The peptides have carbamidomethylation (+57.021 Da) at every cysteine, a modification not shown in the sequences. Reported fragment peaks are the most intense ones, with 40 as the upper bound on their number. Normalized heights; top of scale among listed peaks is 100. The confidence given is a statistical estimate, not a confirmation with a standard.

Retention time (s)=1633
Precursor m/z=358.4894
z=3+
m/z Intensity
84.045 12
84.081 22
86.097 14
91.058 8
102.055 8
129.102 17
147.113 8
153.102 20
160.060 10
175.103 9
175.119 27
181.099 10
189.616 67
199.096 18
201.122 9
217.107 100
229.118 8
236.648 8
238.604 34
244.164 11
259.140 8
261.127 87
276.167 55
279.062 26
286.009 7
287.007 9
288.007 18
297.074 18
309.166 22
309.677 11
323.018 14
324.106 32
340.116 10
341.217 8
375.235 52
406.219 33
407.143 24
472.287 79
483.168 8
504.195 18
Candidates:
1) S(+79.97)RT(+79.97)PPVTR [secure]
Modifications: phosphorylation on S1 and phosphorylation on T3; Chemical formula: C38H70N14O18P2; Intensity explained: 31%; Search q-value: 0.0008
Identified fragments: y1 (175.119), y2 (276.167), y3 (375.235), y4 (472.287), y4^2 (236.648), b2 (324.106), y2-NH3 (259.140), b3-H3PO4 (407.143), b4-H3PO4 (504.195)

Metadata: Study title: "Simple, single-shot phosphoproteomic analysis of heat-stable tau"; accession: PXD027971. Organisms in this study: Macaca mulatta and Rattus norvegicus. Recorded for this sample: material: dorsolateral prefrontal cortex; time: 7 years of age; age group: young; extract: heat-stable fraction, TiO2 phosphopeptide enrichment. The sample was digested using trypsin. For these measurements the instrument was Q Exactive.